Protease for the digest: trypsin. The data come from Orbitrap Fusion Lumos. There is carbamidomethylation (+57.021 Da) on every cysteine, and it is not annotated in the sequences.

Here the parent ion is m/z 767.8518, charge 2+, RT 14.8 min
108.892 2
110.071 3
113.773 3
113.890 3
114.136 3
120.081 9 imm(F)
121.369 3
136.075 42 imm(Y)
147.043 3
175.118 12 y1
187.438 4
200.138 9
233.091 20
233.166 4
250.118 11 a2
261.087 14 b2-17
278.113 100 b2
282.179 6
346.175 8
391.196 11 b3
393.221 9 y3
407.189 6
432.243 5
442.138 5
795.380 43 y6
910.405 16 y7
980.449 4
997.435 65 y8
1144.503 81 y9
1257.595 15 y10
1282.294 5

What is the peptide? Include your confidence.
YNIFSDSWEAFR (prob. 0.99)